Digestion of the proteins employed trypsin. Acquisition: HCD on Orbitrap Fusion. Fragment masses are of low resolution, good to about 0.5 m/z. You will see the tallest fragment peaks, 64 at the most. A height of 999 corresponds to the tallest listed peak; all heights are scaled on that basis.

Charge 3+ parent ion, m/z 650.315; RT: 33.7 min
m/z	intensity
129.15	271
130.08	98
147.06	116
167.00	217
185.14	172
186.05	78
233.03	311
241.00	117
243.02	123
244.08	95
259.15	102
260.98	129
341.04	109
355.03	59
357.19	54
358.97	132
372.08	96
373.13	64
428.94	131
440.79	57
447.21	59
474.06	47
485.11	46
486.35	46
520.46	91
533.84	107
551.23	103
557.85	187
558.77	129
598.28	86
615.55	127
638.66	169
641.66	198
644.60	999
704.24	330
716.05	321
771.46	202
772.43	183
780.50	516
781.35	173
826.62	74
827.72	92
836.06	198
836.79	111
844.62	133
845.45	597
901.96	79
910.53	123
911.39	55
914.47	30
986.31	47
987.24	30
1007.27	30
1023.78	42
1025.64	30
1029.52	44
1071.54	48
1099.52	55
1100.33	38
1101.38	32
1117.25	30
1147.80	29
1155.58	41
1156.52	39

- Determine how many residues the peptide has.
  A total of 17 residues.

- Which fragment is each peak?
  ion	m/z
y(1)	147.06
y(4)	447.21
y(7)	704.24
y(10) 2+	551.23
y(13) 2+	716.05
y(16) 2+	910.53
b(2)	260.98
b(15) 2+	844.62
y(1)-H2O	129.15
b(2)-H2O	243.02
b(8)-H2O	986.31
b(9)-H2O	1099.52
a(2)	233.03
b(3)-H2O or y(3)-H2O	372.08
b(14)-H2O 2+ or y(14)-H2O 2+	771.46
y(14) 2+ or b(14) 2+	780.50
prec-H2O 3+	644.60
b(8)-H2O 13C	987.24
b(9)-H2O 13C	1100.33

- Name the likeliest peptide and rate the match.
  EMEEEAERLKGLSGQDK 99%

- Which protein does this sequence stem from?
  Embryonic polyadenylate-binding protein 2-A (Pabpn1l-a, Q804A5), residues 36 to 52; it is shared, with other genes numbering 4.

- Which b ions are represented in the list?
  b2 and b15.

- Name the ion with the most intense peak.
  The peak at m/z 644.60 is assigned to prec-H2O 3+, which represents the whole peptide after loss of water.

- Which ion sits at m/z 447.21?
  Ion: y(4). m/z: 447.21. Corresponds to the last 4 residues (GQDK), charge 1+.